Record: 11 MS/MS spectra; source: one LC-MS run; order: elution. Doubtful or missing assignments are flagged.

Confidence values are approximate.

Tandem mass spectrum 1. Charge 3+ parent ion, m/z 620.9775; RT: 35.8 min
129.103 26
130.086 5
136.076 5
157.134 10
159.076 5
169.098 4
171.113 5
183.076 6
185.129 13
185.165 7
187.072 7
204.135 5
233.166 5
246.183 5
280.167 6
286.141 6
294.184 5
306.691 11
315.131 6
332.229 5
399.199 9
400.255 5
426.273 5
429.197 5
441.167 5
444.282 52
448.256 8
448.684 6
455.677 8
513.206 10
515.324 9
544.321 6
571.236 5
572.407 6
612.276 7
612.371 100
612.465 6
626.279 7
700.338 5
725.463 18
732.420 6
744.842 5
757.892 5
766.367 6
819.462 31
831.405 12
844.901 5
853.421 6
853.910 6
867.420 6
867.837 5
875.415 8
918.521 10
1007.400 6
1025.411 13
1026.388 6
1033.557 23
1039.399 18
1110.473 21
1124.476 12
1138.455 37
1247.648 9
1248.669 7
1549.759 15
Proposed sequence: AQDAVEDVDVSAESIK[+57.0215]K (likely, 70%); else something unlisted (unlikely, 30%)
Peak labels: {"332.229": "y2", "732.420": "y6", "819.462": "y7", "918.521": "y8", "1033.557": "y9", "1247.648": "y11", "831.405": "y15^2", "315.131": "b3", "129.103": "y1-18", "130.086": "y1-17", "515.324": "y4-17", "183.076": "b2-17"}

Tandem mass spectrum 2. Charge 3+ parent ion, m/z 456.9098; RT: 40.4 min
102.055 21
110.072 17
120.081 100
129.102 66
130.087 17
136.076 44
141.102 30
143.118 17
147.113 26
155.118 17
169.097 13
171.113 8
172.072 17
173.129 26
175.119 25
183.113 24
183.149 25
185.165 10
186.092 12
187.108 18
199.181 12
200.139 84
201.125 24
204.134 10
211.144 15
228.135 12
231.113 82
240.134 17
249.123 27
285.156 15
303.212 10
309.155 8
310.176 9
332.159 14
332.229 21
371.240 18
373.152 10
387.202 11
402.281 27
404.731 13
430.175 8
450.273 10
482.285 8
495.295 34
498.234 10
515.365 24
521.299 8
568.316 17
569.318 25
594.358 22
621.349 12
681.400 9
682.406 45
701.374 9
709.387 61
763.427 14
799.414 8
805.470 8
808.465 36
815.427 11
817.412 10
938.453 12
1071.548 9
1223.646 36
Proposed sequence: EFNGLVDVYK[+57.0215]K (likely, 75%); else something unlisted (unlikely, 25%)
Peak labels: {"147.113": "y1", "332.229": "y2", "495.295": "y3", "594.358": "y4", "709.387": "y5", "404.731": "y6^2", "129.102": "y1-18", "130.087": "y1-17", "373.152": "b3-18", "430.175": "b4-18", "102.055": "a1", "249.123": "a2", "285.156": "int(NGL)", "120.081": "imm F", "136.076": "imm Y"}

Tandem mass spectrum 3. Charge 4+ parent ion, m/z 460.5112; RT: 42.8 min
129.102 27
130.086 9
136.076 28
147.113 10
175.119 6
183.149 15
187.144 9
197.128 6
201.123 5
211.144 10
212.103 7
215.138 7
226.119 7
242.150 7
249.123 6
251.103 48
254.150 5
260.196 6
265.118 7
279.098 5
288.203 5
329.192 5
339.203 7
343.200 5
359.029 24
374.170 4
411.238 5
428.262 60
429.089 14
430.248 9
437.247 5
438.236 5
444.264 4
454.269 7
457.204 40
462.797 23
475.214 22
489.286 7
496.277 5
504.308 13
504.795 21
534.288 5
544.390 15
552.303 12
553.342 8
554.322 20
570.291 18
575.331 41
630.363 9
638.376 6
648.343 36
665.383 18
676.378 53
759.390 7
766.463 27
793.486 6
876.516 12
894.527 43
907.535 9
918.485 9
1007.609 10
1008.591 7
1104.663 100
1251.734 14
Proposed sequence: [+57.0215]-STQTIFPLQNVHIRK (likely, 75%); else something unlisted (unlikely, 25%)
Peak labels: {"147.113": "y1", "766.463": "y6", "894.527": "y7", "1007.609": "y8", "504.308": "y8^2", "1104.663": "y9", "1251.734": "y10", "374.170": "b3", "475.214": "b4", "129.102": "y1-18", "130.086": "y1-17", "457.204": "b4-18", "570.291": "b5-18", "339.203": "int(PLQ)", "343.200": "int(QTI)"}

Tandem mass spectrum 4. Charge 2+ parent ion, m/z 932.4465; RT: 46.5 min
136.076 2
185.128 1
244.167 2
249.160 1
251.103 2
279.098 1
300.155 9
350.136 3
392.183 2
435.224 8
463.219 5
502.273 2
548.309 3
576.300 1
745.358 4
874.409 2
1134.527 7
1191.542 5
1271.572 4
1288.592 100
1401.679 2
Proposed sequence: LADYIPGPYENE[+57.0215]QAAR (unlikely, 25%); else something unlisted (likely, 75%)
Peak labels: {"745.358": "y6", "874.409": "y7", "1134.527": "y9", "1191.542": "y10", "1288.592": "y11", "1401.679": "y12", "185.128": "b2", "300.155": "b3", "463.219": "b4", "576.300": "b5", "1271.572": "y11-17", "435.224": "a4", "548.309": "a5", "251.103": "int(DY-28)", "279.098": "int(DY)", "350.136": "int(ADY)", "392.183": "int(DYI)", "136.076": "imm Y"}

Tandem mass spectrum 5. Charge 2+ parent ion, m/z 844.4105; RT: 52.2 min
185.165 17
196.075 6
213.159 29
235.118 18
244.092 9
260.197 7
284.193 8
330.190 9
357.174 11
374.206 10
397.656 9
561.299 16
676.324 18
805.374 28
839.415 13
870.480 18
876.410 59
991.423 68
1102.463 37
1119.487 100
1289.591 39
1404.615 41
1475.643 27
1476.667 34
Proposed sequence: VLADGIQDAEDLSE[+57.0215]R (likely, 65%); else something unlisted (unlikely, 35%)
Peak labels: {"561.299": "y4", "676.324": "y5", "805.374": "y6", "876.410": "y7", "991.423": "y8", "1119.487": "y9", "1289.591": "y11", "1404.615": "y12", "1475.643": "y13", "213.159": "b2", "284.193": "b3", "1102.463": "y9-17", "185.165": "a2", "244.092": "int(QD)", "357.174": "int(IQD)"}

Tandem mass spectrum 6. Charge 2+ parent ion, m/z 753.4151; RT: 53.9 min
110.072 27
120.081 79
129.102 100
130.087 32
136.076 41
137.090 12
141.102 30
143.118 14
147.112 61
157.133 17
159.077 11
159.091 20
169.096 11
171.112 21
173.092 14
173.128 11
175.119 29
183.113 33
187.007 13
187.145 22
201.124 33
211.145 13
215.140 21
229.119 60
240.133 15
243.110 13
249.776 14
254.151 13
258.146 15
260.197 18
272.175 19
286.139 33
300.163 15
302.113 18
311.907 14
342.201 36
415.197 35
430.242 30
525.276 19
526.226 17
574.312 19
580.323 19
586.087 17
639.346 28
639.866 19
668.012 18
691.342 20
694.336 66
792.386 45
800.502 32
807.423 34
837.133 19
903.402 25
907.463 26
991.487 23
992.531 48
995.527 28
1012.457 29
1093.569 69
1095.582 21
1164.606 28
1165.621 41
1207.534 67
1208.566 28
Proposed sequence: IDLATGKID[+57.0215]DFIK (unlikely, 35%); else IDLATGKIDD[+57.0215]FIK (unlikely, 35%); else something unlisted (unlikely, 30%)
These differ only in where the modification sits.
Peak labels under the best match: {"147.112": "y1", "260.197": "y2", "694.336": "y5", "807.423": "y6", "992.531": "y8", "1093.569": "y9", "1164.606": "y10", "639.346": "y11^2", "229.119": "b2", "342.201": "b3", "129.102": "y1-18", "130.087": "y1-17", "574.312": "y10-17^2", "201.124": "a2", "120.081": "imm F"}

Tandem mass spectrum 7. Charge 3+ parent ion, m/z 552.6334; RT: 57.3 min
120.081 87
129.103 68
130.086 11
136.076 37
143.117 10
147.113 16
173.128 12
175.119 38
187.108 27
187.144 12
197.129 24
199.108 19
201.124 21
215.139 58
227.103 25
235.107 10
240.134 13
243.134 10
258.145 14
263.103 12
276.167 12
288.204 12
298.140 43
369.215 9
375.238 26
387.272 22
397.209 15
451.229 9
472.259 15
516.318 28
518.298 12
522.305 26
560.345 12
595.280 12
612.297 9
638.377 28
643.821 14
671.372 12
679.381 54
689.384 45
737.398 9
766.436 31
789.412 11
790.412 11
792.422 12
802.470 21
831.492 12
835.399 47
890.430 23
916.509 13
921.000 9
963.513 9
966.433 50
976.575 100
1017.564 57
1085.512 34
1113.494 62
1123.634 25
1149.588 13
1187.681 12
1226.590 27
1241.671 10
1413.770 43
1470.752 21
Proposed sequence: ELPEAVTNLED[+57.0215]KLK (possible, 45%); else ELPEAVTNLEDK[+57.0215]LK (unlikely, 25%); else something unlisted (unlikely, 30%)
These differ only in where the modification sits.
Peak labels under the best match: {"147.113": "y1", "560.345": "y4", "689.384": "y5", "802.470": "y6", "916.509": "y7", "1017.564": "y8", "1187.681": "y10", "1413.770": "y12", "243.134": "b2", "129.103": "y1-18", "130.086": "y1-17", "671.372": "y5-18", "215.139": "a2"}

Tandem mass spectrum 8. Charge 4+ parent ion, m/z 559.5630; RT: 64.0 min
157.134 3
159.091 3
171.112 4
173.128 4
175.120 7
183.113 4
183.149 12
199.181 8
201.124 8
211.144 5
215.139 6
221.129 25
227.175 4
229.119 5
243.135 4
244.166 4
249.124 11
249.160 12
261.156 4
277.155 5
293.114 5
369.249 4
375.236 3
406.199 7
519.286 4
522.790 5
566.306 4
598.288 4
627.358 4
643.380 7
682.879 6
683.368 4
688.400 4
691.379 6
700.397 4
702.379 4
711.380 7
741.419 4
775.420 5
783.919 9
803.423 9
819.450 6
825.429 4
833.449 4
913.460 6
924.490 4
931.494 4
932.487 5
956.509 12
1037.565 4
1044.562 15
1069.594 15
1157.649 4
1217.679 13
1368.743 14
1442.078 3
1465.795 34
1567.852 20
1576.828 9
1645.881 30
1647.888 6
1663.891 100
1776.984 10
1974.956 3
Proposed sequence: TFIPLPTTFFNTE[+57.0215]KPIRR (unlikely, 20%); else TFIPLPTTFFNTEK[+57.0215]PIRR (unlikely, 15%); else something unlisted (likely, 65%)
These differ only in where the modification sits.
Peak labels under the best match: {"175.120": "y1", "1217.679": "y9", "682.879": "y10^2", "1465.795": "y11", "783.919": "y12^2", "1663.891": "y13", "1776.984": "y14", "249.124": "b2", "775.420": "y12-17^2", "1645.881": "y13-18", "221.129": "a2", "183.149": "int(IP-28)", "211.144": "int(IP)"}

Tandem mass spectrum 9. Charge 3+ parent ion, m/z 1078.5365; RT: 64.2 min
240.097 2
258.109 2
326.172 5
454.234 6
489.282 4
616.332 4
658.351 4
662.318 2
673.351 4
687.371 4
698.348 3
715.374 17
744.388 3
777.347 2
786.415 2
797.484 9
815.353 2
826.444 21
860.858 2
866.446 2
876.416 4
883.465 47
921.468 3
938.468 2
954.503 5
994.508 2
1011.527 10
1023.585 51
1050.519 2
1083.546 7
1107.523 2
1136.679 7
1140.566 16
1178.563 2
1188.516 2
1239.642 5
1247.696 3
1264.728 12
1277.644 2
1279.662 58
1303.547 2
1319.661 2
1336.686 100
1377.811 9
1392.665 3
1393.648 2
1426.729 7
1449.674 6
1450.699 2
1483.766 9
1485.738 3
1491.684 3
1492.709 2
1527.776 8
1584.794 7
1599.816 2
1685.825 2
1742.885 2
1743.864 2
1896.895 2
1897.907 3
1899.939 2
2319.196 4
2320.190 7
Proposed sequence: TKASEVASFEQVDVSATFPVEQPAPE[+57.0215]SGLR (unlikely, 35%); else something unlisted (likely, 65%)
Peak labels: {"715.374": "y6", "786.415": "y7", "883.465": "y8", "1011.527": "y9", "1140.566": "y10", "1239.642": "y11", "1336.686": "y12", "1483.766": "y13", "1584.794": "y14", "1742.885": "y16", "616.332": "b6", "687.371": "b7", "921.468": "b9", "1050.519": "b10", "1178.563": "b11", "1277.644": "b12", "1392.665": "b13", "1897.907": "b18", "698.348": "y6-17", "866.446": "y8-17", "994.508": "y9-17", "1319.661": "y12-17", "1083.546": "y20-18^2", "240.097": "int(EQ-18)", "258.109": "int(EQ)", "326.172": "int(PVE)", "454.234": "int(PVEQ)"}

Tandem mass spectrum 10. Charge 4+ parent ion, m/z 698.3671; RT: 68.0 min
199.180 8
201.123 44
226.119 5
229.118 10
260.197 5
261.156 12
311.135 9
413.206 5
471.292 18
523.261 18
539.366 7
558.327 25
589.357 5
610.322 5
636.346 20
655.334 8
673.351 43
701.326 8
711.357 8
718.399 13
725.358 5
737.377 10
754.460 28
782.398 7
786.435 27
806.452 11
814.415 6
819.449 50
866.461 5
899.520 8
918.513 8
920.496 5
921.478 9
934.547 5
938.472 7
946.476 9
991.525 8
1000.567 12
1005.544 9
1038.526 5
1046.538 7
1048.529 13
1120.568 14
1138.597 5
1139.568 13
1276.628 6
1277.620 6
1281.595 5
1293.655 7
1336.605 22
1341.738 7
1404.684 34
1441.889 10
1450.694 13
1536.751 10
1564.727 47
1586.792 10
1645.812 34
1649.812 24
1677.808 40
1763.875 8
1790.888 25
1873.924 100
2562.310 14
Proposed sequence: DIAEARPD[+57.0215]ITHQC[+57.0215]LLTLLDSPINK (unlikely, 30%); else DIAE[+57.0215]ARPDITHQC[+57.0215]LLTLLDSPINK (unlikely, 30%); else [+57.0215]-DIAEARPDITHQC[+57.0215]LLTLLDSPINK (unlikely, 10%); else something unlisted (unlikely, 30%)
These differ only in where the modification sits.
Peak labels under the best match: {"261.156": "y2", "471.292": "y4", "558.327": "y5", "673.351": "y6", "786.435": "y7", "899.520": "y8", "1000.567": "y9", "229.118": "b2", "1038.526": "b9", "1139.568": "b10", "1276.628": "b11", "1404.684": "b12", "1564.727": "b13", "1677.808": "b14", "1790.888": "b15", "946.476": "b16^2", "1873.924": "b16-18", "201.123": "a2", "1649.812": "a14", "413.206": "int(LDSP)", "1277.620": "b11 isotope"}

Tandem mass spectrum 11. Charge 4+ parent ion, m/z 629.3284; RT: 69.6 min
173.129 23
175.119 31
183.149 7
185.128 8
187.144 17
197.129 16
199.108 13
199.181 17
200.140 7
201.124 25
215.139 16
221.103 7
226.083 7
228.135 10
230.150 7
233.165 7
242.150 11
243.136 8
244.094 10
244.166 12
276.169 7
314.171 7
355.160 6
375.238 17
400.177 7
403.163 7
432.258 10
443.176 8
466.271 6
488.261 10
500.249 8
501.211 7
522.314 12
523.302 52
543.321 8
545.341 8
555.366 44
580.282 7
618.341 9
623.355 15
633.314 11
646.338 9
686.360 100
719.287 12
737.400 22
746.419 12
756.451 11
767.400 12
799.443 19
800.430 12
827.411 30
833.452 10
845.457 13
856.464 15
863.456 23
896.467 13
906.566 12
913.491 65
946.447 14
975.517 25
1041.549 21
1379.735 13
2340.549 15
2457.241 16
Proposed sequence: VPTDEEFKTIAELQNLYYK[+57.0215]R (possible, 40%); else something unlisted (possible, 60%)
Peak labels: {"175.119": "y1", "523.302": "y3", "686.360": "y4", "799.443": "y5", "913.491": "y6", "1041.549": "y7", "197.129": "b2", "946.447": "b8", "896.467": "y6-17", "314.171": "int(IAE)", "443.176": "int(PTDE)", "719.287": "int(PTDEEF)"}

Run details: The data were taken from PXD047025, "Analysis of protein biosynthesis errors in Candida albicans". The analysed material came from Candida albicans. Recorded for this sample: strain: T0; genotype: wild type; material: cells; medium: YPD; time: exponential phase (OD 1.0-1.5). The peptides come from proteins digested with trypsin. Instrument | Q Exactive.